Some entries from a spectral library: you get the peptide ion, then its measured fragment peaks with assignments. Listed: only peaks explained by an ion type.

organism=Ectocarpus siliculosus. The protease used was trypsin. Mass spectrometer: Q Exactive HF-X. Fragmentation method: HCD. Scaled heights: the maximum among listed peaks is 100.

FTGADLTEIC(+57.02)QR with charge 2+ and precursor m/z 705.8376
-----
102.0555 = 10% <immonium E>,
112.0876 = 7% <immonium R-NH3>,
120.0811 = 91% <immonium F>,
157.1089 = 14% <y1-H2O>,
159.0765 = 12% <int. TG>,
175.1193 = 25% <y1>,
215.1391 = 9% <int. LT>,
221.1287 = 83% <a2>,
230.1147 = 11% <int. TGA>,
231.1143 = 16% <b2-H2O>,
244.0929 = 15% <int. GAD>,
249.1236 = 47% <b2>,
288.1347 = 43% <b3-H2O>,
303.1772 = 7% <y2>,
306.1451 = 20% <b3>,
345.1406 = 22% <int. TGAD>,
349.1875 = 12% <a4>,
377.1833 = 8% <b4>,
446.1831 = 7% <y3-NH3>,
463.2101 = 37% <y3>,
474.2018 = 8% <b5-H2O>,
492.2087 = 14% <b5>,
559.2707 = 7% <y4-NH3>,
576.2919 = 43% <y4>,
587.2800 = 8% <b6-H2O>,
688.3322 = 71% <b7-H2O>,
806.3832 = 100% <y6>,
919.4645 = 45% <y7>,
1034.4945 = 50% <y8>,
1105.5310 = 18% <y9>,
1162.5529 = 76% <y10>,
1263.5972 = 9% <y11>
-----
Match confidence: firm, 99%